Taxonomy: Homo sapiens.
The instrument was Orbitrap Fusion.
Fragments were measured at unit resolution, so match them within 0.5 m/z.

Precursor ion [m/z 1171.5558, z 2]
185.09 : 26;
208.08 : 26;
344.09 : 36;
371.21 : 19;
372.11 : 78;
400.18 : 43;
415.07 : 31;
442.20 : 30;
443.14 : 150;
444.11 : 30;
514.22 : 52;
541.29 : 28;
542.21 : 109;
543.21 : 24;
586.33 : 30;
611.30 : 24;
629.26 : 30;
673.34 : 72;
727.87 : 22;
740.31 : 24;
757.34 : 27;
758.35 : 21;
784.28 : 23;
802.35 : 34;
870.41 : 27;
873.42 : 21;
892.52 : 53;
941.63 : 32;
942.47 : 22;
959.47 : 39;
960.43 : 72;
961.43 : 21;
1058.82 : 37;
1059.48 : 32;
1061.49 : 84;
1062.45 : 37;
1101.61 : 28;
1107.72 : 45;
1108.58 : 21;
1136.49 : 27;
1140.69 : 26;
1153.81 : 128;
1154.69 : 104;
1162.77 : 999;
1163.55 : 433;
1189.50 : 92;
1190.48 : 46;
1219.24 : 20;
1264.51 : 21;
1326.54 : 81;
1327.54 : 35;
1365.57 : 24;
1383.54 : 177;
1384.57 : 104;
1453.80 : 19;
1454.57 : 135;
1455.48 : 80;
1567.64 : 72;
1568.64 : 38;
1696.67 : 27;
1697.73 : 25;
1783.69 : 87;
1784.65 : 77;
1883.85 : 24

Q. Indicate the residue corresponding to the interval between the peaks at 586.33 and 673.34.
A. A gap of 87.01 fits serine (S), residue mass 87.03.

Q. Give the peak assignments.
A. y1+ +R(+10) at 185.09 | y4+ +GTG at 400.18 | y5+ +W at 586.33 | y6+ +S at 673.34 | y7+ +E at 802.35 | y8+ +A at 873.42 | y9+ +S at 960.43 | y10+ +T at 1061.49 | y11+ +Q at 1189.50 | y12+ +H at 1326.54 | y13+ +G at 1383.54 | y14+ +A at 1454.57 | y14++ at 727.87 | y15+ +L at 1567.64 | y16+ +E at 1696.67 | y17+ +S at 1783.69 | y17++ at 892.52 | y21++ at 1107.72 | b9+ at 959.47 | b2-H2O+ at 208.08 | b3-H2O+ at 371.21 | b3-NH3+ at 372.11 | b4-H2O+ at 442.20 | b4-NH3+ at 443.14 | b5-H2O+ at 541.29 | b5-NH3+ at 542.21 | b6-NH3+ at 629.26 | b7-H2O+ at 757.34 | b8-H2O+ at 870.41 | b11-NH3+ at 1136.49 | b12-NH3+ at 1264.51 | prec-H2O++ at 1162.77 | b4-NH3+ iso1 at 444.11 | b5-NH3+ iso1 at 543.21 | y9+ iso1 at 961.43 | y10+ iso1 at 1062.45 | y11+ iso1 at 1190.48 | y12+ iso1 at 1327.54 | y13+ iso1 at 1384.57 | y14+ iso1 at 1455.48 | y15+ iso1 at 1568.64 | y16+ iso1 at 1697.73 | y17+ iso1 at 1784.65

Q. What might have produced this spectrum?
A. QPYAVSELAGHQTSAESWGTGR(+10) (very high, 99%)

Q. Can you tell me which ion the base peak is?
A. m/z: 1162.77 | Ion: prec-H2O++ | Description: the whole peptide after loss of water